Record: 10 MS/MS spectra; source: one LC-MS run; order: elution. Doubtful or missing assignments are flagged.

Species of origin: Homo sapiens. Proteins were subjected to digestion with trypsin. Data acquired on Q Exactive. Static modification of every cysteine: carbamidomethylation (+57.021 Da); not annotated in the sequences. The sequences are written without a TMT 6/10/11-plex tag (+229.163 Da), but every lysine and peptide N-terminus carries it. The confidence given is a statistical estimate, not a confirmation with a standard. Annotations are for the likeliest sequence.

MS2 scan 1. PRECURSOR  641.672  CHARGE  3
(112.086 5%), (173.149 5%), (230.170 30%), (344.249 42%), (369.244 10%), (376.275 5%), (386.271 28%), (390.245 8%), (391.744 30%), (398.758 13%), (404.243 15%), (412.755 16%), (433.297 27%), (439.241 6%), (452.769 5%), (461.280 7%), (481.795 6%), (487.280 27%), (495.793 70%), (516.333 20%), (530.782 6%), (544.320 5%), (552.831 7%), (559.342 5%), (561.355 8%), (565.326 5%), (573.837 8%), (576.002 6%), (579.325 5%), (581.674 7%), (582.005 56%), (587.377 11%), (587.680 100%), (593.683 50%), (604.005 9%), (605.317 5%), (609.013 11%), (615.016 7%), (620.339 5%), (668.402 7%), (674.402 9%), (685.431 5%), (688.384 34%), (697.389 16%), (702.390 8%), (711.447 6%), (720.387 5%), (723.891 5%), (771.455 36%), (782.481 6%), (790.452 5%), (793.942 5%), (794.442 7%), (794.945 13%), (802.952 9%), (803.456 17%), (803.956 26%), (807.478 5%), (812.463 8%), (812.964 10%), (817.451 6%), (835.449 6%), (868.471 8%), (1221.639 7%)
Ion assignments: 376.275 = y1, 433.297 = y2, 835.449 = y6, 386.271 = b1, 668.402 = b5, 412.755 = b6++, 461.280 = b7++, 516.333 = y3-CH4SO, 674.402 = y5-CH4SO, 720.387 = y5-H2O, 771.455 = y6-CH4SO, 807.478 = b6-NH3, 404.243 = b6-NH3++, 452.769 = b7-NH3++, 495.793 = b8-H3PO4++, 544.320 = b9-H3PO4++, 609.013 = prec-H3PO4+++, 620.339 = prec-CH4SO+++, 439.241 = internal-PAGGR, 112.086 = R-NH3 immonium, 230.170 = intact tag
Likeliest peptide: RPAGGRPS[Phospho]PSAM[Oxidation]GK
Certainty: 99%
Share of listed intensity explained: 34%
Protein match: La-related protein 4B (LARP4B, Q92615)
Precursor neutral mass: 1921.994 Da

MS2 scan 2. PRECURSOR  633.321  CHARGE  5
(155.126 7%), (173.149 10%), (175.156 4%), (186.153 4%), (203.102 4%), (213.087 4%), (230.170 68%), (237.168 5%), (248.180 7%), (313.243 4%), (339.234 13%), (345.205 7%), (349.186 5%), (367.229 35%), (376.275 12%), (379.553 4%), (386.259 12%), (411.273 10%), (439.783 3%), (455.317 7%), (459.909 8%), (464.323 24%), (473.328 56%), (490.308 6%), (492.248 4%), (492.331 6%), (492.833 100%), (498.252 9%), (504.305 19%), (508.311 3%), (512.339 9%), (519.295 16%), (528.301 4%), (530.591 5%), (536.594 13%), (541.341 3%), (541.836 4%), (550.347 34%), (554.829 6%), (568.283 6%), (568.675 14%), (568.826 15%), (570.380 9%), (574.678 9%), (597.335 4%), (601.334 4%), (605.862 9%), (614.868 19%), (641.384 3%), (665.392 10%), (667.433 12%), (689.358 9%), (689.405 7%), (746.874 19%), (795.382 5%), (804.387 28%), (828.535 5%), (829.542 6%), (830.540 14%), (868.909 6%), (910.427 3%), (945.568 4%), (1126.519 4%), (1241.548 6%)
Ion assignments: 376.275 = y1, 473.328 = y2, 237.168 = y2++, 464.323 = y4++, 492.833 = y5++, 367.229 = b1, 411.273 = b3++, 439.783 = b4++, 504.305 = b5++, 568.826 = b6++, 379.553 = b6+++, 597.335 = b7++, 455.317 = y2-H2O, 541.341 = y6-NH3++, 605.862 = y7-NH3++, 689.358 = b9-H3PO4++, 746.874 = b10-H3PO4++, 804.387 = b11-H3PO4++, 868.909 = b12-H3PO4++, 339.234 = a1, 512.339 = internal-PKG, 641.384 = internal-PKGE, 230.170 = intact tag
Likeliest peptide: HPKGEEGS[Phospho]DDDETENGPKPK
Certainty: 99%
Share of listed intensity explained: 59%
Protein match: RNA polymerase-associated protein CTR9 homolog (CTR9, Q6PD62)
Precursor neutral mass: 3161.569 Da

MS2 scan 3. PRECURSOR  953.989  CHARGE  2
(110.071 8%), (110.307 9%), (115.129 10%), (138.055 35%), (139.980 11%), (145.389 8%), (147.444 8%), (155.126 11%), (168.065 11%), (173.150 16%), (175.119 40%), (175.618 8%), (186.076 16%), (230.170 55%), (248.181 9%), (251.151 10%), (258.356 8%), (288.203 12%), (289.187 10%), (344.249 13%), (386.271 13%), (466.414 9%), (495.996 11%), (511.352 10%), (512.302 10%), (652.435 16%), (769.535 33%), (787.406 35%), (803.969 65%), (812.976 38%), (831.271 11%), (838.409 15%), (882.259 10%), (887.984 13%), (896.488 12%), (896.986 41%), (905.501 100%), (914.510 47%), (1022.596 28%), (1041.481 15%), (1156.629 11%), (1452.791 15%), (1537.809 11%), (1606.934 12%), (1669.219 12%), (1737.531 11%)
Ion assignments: 175.119 = y1, 288.203 = y2, 386.271 = b1, 1022.596 = b7, 1452.791 = b11, 787.406 = y7-H3PO4, 652.435 = b4-NH3, 110.071 = H immonium, 230.170 = intact tag
Likeliest peptide: RGILHTDSQSQS[Phospho]LR
Certainty: 35%
Other contenders: RGILHTDS[Phospho]QSQSLR [35%]; RGILHTDSQS[Phospho]QSLR [15%]
Protein match: Tyrosine-protein phosphatase non-receptor type 14 (PTPN14, Q15678)
Precursor neutral mass: 1905.963 Da

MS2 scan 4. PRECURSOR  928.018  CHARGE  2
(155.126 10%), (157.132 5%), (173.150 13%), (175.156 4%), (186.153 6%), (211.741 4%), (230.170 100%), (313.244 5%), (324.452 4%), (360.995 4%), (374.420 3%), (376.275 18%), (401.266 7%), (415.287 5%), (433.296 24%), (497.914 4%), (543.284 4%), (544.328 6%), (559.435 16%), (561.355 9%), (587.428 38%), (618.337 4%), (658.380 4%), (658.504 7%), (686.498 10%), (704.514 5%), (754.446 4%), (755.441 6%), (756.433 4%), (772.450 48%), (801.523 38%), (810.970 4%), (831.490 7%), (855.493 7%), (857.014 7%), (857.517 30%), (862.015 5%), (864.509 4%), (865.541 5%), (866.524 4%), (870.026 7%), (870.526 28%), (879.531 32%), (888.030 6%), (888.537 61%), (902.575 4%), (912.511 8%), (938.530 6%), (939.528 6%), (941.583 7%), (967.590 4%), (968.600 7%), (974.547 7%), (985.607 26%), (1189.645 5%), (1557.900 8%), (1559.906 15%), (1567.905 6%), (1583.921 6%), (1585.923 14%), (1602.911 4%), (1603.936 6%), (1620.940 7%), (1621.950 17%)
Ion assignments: 376.275 = y1, 433.296 = y2, 561.355 = y3, 772.450 = y5, 587.428 = b1, 686.498 = b2, 801.523 = b3, 902.575 = b4, 415.287 = y2-H2O, 544.328 = y3-NH3, 855.493 = y6-H3PO4, 985.607 = b5-H3PO4, 559.435 = a1, 658.504 = a2, 230.170 = intact tag
Likeliest peptide: KVDTT[Phospho]PNQGK
Certainty: 99%
Share of listed intensity explained: 45%
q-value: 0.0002
Protein match: Ribosome-binding protein 1 (RRBP1, Q9P2E9)
Precursor neutral mass: 1854.021 Da

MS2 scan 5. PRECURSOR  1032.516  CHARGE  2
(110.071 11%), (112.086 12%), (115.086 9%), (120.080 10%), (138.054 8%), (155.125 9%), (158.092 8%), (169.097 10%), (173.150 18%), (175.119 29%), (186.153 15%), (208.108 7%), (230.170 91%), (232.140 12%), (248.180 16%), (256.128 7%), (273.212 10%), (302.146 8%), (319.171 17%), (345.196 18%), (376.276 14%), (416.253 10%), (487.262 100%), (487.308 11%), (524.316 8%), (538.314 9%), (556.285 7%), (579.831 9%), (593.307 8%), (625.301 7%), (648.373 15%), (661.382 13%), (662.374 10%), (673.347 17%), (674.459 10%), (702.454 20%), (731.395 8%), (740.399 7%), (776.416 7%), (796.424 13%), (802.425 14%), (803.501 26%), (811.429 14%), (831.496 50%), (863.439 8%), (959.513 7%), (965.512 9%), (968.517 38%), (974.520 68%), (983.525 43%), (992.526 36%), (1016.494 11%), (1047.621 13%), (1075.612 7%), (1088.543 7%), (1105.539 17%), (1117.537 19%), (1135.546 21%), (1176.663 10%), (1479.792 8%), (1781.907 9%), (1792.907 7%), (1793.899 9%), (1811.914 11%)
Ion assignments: 175.119 = y1, 232.140 = y2, 319.171 = y3, 487.262 = y5, 345.196 = b1, 702.454 = b2, 831.496 = b3, 1075.612 = b5, 1176.663 = b6, 662.374 = b7++, 158.092 = y1-NH3, 302.146 = y3-NH3, 556.285 = y6-H3PO4, 1135.546 = y11-H3PO4, 811.429 = y13-H3PO4++, 1479.792 = b9-H3PO4, 740.399 = b9-H3PO4++, 674.459 = a2, 803.501 = a3, 1047.621 = a5, 983.525 = prec-H3PO4++, 169.097 = internal-PA, 256.128 = internal-PAS, 487.308 = internal-KE, 112.086 = R-NH3 immonium, 120.080 = F immonium, 230.170 = intact tag
Likeliest peptide: DKEPFTFSS[Phospho]PASGR
Certainty: 98%
Share of listed intensity explained: 53%
Protein match: Transcription initiation factor TFIID subunit 2 (TAF2, Q6P1X5)
Precursor neutral mass: 2063.017 Da

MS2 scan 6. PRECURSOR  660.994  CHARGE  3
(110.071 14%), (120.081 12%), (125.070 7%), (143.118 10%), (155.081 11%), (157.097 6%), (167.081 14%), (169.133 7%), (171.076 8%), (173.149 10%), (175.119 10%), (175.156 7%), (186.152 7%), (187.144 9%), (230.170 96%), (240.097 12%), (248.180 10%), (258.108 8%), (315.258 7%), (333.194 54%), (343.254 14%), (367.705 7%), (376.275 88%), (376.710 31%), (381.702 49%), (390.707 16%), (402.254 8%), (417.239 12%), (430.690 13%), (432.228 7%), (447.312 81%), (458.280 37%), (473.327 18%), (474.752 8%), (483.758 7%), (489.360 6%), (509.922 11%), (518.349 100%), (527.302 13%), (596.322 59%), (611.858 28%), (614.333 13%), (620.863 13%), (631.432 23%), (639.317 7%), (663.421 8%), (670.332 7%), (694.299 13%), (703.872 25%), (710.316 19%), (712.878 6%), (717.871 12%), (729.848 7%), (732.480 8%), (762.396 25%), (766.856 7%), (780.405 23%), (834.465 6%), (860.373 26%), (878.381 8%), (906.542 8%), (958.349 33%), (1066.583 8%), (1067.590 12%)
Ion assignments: 376.275 = y1, 447.312 = y2, 518.349 = y3, 631.432 = y4, 732.480 = y5, 906.542 = y7, 343.254 = b1, 458.280 = b2, 670.332 = y11-NH3++, 527.302 = b3-H3PO4, 694.299 = b4-H3PO4, 878.381 = b6-H3PO4, 958.349 = b6-H2O, 315.258 = a1, 230.170 = intact tag
Likeliest peptide: LDS[Phospho]S[Phospho]PSVSSTLAAK
Certainty: 55%
Other contenders: LDSS[Phospho]PS[Phospho]VSSTLAAK [25%]; LDS[Phospho]SPS[Phospho]VSSTLAAK [15%]
Protein match: Treacle protein (TCOF1, Q13428)
Precursor neutral mass: 1979.960 Da

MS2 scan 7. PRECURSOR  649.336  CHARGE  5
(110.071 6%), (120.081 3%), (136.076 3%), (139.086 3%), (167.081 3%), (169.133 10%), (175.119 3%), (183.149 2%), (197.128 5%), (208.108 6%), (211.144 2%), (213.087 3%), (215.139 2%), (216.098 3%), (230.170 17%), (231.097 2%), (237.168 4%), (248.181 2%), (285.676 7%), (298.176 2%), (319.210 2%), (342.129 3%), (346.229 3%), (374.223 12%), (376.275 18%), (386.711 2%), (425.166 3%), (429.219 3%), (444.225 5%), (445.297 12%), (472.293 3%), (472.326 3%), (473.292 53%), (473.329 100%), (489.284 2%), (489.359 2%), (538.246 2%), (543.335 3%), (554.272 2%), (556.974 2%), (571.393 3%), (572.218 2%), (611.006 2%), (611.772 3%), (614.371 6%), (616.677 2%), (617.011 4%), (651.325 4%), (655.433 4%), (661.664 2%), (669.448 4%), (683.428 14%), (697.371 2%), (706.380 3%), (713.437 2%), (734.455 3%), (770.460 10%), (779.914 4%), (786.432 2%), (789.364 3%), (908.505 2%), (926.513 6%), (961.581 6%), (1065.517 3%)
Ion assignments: 376.275 = y1, 473.329 = y2, 237.168 = y2++, 669.448 = y4, 374.223 = b2, 473.292 = b3, 683.428 = b5, 770.460 = b6, 926.513 = b8-H3PO4, 346.229 = a2, 445.297 = a3, 655.433 = a5, 169.133 = internal-VP-CO, 183.149 = internal-PL-CO, 197.128 = internal-VP, 211.144 = internal-PL, 213.087 = internal-PD, 215.139 = internal-IT, 216.098 = internal-TN, 231.097 = internal-ET, 298.176 = internal-PLS, 342.129 = internal-PDE, 554.272 = internal-PATHF, 572.218 = internal-PDETE, 651.325 = internal-PPATHF, 110.071 = H immonium, 120.081 = F immonium, 230.170 = intact tag
Likeliest peptide: GSVPLSSS[Phospho]PPATHFPDETEITNPVPK
Certainty: 55%
Other contenders: GSVPLSS[Phospho]SPPATHFPDETEITNPVPK [15%]; GSVPLSSSPPATHFPDETEIT[Phospho]NPVPK [10%]; GSVPLSSSPPATHFPDET[Phospho]EITNPVPK [5%]; something unlisted [15%]
Protein match: DNA topoisomerase 2-alpha (TOP2A, P11388)
Precursor neutral mass: 3241.644 Da

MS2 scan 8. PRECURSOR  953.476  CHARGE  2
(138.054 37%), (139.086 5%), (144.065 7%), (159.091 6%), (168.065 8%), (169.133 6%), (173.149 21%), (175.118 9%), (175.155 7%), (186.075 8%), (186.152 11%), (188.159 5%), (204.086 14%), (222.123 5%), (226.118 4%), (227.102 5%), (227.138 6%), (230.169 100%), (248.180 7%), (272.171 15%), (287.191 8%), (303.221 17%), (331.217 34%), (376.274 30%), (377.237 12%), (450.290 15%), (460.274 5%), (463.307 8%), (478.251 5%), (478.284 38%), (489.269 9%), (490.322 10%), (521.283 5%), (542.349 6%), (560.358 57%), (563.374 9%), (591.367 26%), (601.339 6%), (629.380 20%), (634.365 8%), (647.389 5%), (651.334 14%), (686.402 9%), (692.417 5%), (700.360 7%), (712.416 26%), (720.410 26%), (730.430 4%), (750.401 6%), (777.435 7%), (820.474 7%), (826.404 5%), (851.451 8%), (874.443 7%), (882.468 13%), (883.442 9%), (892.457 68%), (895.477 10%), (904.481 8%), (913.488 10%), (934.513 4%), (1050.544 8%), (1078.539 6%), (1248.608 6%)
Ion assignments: 376.274 = y1, 463.307 = y2, 560.358 = y3, 331.217 = b1, 478.284 = b2, 591.367 = b3, 720.410 = b4, 777.435 = b5, 892.457 = b6, 1078.539 = b7, 542.349 = y3-H2O, 629.380 = y4-H3PO4, 730.430 = y5-H3PO4, 460.274 = b2-H2O, 874.443 = b6-H2O, 1248.608 = b9-H3PO4, 303.221 = a1, 450.290 = a2, 563.374 = a3, 692.417 = a4, 1050.544 = a7, 904.481 = prec-H3PO4++, 159.091 = W immonium, 230.169 = intact tag
Likeliest peptide: TFLEGDWTS[Phospho]PSK
Certainty: 60%
Other contenders: TFLEGDWT[Phospho]SPSK [35%]
Protein match: Putative RNA-binding protein 15B (RBM15B, Q8NDT2)
Precursor neutral mass: 1904.937 Da

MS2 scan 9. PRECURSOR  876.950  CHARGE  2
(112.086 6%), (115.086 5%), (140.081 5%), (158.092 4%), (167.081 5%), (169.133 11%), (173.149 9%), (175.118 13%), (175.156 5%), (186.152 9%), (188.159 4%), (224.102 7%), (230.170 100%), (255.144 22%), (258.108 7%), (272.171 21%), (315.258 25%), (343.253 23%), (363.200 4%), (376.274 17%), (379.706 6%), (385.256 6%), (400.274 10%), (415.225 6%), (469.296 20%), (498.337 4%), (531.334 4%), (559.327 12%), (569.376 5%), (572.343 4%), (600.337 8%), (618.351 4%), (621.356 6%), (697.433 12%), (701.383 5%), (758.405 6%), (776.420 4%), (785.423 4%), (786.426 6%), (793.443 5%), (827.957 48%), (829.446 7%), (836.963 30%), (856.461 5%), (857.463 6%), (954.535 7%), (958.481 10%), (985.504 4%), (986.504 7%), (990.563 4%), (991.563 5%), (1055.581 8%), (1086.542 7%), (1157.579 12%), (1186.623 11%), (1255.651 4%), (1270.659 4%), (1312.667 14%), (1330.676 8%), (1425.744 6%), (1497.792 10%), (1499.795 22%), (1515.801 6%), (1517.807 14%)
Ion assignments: 175.118 = y1, 272.171 = y2, 385.256 = y3, 498.337 = y4, 569.376 = y5, 697.433 = y6, 954.535 = y9, 1055.581 = y10, 1186.623 = y11, 343.253 = b1, 400.274 = b2, 158.092 = y1-NH3, 255.144 = y2-NH3, 1255.651 = y12-H3PO4, 1312.667 = y13-H3PO4, 469.296 = b3-H3PO4, 600.337 = b4-H3PO4, 701.383 = b5-H3PO4, 758.405 = b6-H3PO4, 829.446 = b7-H3PO4, 958.481 = b8-H3PO4, 1086.542 = b9-H3PO4, 1157.579 = b10-H3PO4, 1270.659 = b11-H3PO4, 315.258 = a1, 827.957 = prec-H3PO4++, 258.108 = internal-EQ, 112.086 = R-NH3 immonium, 230.170 = intact tag
Likeliest peptide: IGS[Phospho]MTGAEQALLPR
Certainty: 99%
Share of listed intensity explained: 62%
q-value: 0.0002
Protein match: Anion exchange protein 2 (SLC4A2, P04920)
Precursor neutral mass: 1751.885 Da

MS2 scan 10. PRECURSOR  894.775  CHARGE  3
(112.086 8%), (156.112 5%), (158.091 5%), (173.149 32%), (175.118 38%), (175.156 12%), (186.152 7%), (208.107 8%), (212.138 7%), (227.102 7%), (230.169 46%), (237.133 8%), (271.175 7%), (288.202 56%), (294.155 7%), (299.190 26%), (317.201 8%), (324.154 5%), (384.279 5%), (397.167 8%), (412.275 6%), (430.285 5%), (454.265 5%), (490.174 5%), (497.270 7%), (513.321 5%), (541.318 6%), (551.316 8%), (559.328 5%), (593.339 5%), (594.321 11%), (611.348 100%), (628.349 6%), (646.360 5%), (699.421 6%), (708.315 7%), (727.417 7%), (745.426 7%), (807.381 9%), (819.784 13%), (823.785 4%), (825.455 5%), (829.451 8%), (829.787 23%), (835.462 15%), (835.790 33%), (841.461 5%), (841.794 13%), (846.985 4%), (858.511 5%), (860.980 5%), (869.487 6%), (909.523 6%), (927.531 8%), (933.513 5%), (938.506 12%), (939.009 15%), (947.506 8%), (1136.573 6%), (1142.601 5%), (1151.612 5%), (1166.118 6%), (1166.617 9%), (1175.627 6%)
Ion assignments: 175.118 = y1, 288.202 = y2, 611.348 = y5, 317.201 = b1, 430.285 = b2, 559.328 = b3, 646.360 = b4, 745.426 = b5, 858.511 = b6, 158.091 = y1-NH3, 271.175 = y2-NH3, 497.270 = y4-NH3, 593.339 = y5-H2O, 594.321 = y5-NH3, 1136.573 = y12-H3PO4, 412.275 = b2-H2O, 541.318 = b3-H2O, 628.349 = b4-H2O, 727.417 = b5-H2O, 927.531 = b7-H3PO4, 227.102 = internal-PE, 324.154 = internal-PPE, 112.086 = R-NH3 immonium, 230.169 = intact tag
Likeliest peptide: SLESVLS[Phospho]LGPRPTGGGSS[Phospho]PPEIR
Certainty: 65%
Other contenders: SLESVLSLGPRPTGGGS[Phospho]S[Phospho]PPEIR [15%]; SLESVLS[Phospho]LGPRPTGGGS[Phospho]SPPEIR [5%]
Protein match: Non-receptor tyrosine-protein kinase TNK1 (TNK1, Q13470)
Precursor neutral mass: 2681.303 Da